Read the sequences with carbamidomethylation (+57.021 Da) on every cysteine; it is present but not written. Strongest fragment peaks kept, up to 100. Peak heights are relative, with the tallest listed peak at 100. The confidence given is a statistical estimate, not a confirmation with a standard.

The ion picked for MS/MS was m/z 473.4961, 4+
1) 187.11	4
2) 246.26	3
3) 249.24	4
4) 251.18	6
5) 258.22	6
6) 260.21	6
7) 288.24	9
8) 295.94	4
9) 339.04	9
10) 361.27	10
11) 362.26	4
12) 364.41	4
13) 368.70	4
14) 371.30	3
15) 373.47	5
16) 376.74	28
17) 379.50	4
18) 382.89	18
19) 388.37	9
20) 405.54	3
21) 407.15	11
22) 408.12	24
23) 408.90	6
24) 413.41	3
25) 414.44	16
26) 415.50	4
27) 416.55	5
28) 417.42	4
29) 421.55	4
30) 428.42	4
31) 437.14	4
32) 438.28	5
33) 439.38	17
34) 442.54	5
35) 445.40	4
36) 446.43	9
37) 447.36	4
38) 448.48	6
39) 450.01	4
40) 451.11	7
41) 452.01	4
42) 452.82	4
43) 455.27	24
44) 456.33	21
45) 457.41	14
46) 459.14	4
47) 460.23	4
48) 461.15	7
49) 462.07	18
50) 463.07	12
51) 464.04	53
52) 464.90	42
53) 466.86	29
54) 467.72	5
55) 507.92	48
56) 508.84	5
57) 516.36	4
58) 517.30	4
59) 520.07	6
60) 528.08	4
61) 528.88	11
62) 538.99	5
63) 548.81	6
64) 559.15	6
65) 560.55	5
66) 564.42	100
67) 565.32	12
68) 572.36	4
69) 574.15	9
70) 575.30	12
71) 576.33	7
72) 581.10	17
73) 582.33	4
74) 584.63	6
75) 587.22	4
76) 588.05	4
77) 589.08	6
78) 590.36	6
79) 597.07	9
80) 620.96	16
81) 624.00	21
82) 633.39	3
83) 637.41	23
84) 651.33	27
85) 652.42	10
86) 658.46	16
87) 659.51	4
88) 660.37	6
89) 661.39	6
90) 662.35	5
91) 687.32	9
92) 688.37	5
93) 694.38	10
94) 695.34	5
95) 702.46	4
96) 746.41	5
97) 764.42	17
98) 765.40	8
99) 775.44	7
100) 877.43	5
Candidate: KFEDMIIAQGADPEKAK, 99%
PTMs: none | Elemental formula: C83H135N21O27S | Theoretical neutral mass: 1889.9557 Da | Bond coverage: 6 of 16 | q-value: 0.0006
Fragment assignments: 339.04 (y10^3); 376.74 (y11^3); 382.89 (b6^2); 408.12 (y8^2); 414.44 (y12^3); 439.38 (b7^2); 507.92 (y10^2); 564.42 (y11^2); 572.36 (y5); 620.96 (y12^2); 651.33 (b5); 652.42 (b5 13C); 687.32 (y6); 764.42 (b6); 765.40 (b6 13C); 877.43 (b7)

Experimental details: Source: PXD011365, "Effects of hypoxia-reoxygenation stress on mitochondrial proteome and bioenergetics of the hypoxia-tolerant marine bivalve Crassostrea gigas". Sample source (organism): Magallana gigas. Conditions of this sample: material: gill mitochondria; extract: phosphoprotein-enriched mitochondrial proteins. Proteins were digested with trypsin. Expect fragment mass errors of up to 0.5 m/z.